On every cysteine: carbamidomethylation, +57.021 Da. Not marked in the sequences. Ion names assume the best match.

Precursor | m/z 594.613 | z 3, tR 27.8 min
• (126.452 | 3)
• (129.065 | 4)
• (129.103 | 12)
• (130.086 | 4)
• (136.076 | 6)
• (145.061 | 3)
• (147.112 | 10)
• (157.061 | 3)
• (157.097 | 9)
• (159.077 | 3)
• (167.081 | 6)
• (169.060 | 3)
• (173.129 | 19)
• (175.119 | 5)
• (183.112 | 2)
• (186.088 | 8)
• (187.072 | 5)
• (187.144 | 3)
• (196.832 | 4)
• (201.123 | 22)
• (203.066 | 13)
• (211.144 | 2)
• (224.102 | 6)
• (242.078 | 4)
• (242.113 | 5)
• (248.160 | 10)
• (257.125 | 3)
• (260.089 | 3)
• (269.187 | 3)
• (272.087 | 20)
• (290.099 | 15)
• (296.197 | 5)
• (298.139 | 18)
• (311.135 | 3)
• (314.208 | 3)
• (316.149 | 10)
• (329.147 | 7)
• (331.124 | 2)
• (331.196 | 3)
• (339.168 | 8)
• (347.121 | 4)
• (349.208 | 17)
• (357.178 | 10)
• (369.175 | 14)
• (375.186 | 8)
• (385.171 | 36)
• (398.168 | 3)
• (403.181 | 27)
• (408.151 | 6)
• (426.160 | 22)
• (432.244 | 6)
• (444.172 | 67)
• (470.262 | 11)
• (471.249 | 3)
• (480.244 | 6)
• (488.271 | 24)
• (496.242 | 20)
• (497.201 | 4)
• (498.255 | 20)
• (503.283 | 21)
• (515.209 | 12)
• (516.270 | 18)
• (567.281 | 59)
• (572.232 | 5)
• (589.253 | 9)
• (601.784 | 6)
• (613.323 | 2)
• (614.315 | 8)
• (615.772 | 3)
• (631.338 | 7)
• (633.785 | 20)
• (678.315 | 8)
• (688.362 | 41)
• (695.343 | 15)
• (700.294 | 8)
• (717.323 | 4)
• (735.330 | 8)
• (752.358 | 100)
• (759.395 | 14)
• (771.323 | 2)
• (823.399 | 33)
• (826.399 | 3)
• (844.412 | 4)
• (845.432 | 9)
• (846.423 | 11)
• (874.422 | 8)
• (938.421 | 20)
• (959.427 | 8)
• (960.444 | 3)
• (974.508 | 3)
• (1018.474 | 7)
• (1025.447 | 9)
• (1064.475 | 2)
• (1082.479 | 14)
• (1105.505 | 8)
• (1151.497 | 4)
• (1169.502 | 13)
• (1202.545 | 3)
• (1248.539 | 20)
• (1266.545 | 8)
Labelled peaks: 752.36 -> y7+; 444.17 -> internal PSGSD; 567.28 -> y5+; 688.36 -> y7-CH4SO+; 385.17 -> b4-H2O+; 823.40 -> y8+; 403.18 -> b4+; 488.27 -> a5+; 201.12 -> b2+; 503.28 -> y5-CH4SO+; 938.42 -> y9+; 1248.54 -> y13-H2O+; 496.24 -> y4+; 498.26 -> b5-H2O+; 633.79 -> y13++; 272.09 -> internal SDS-H2O; 173.13 -> a2+; 516.27 -> b5+; 298.14 -> b3-H2O+; 349.21 -> y3+; 695.34 -> y6+; 290.10 -> internal SDS; 1082.48 -> y11+; 759.40 -> y8-CH4SO+; 1169.50 -> y12+; 203.07 -> internal SD; 129.10 -> y1-H2O+; 515.21 -> internal PSGSDA; 248.16 -> y2+; 316.15 -> b3+; 147.11 -> y1+; 1025.45 -> y10+; 959.43 -> b10+; 735.33 -> y7-NH3+; 874.42 -> y9-CH4SO+; 339.17 -> y6-H2O++; 1105.51 -> y12-CH4SO+; 678.32 -> y6-NH3+; 186.09 -> internal GQ; 375.19 -> a4+; 1266.55 -> y13+; 1018.47 -> y11-CH4SO+; 329.15 -> internal PSGS; 631.34 -> y6-CH4SO+; 224.10 -> internal PSG-H2O; 432.24 -> y4-CH4SO+; 601.78 -> y13-CH4SO++; 187.07 -> internal DA; 242.11 -> internal PSG; 1151.50 -> y12-H2O+; 242.08 -> internal GSD-H2O; 844.41 -> b9+; 130.09 -> y1-NH3+; 347.12 -> internal SGSD; 129.07 -> internal AG; 257.13 -> internal AGQ; 145.06 -> internal SG; 159.08 -> internal DA-CO; 826.40 -> b9-H2O+; 331.20 -> y3-H2O+; 260.09 -> internal GSD; 183.11 -> b2-H2O+; 211.14 -> internal LP; 1064.48 -> y11-H2O+; 331.12 -> internal GSDA; 613.32 -> b6+
Top candidate: LSDSLPSGSDAGQAM[Oxidation]TTK (confidence 99%)
Modified residues: oxidation on M15
Elemental formula: C71H120N20O31S
Calculated mass: 1780.8149 Da
Backbone bonds with an ion: 16 of 17
From protein: alpha-glucosidase (SMACR_08660, A0A8S8ZKC9)
Neutral mass: 1780.817 Da

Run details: Material from Sordaria macrospora was analysed. Conditions of this sample: strain: R19027 (wild type); genotype: wild type; genome: PRJNA391581; material: mycelium; time: 7 days; medium: BMM liquid medium; method: trypsin digestion, pH 8. The protein sample was treated with trypsin for digestion.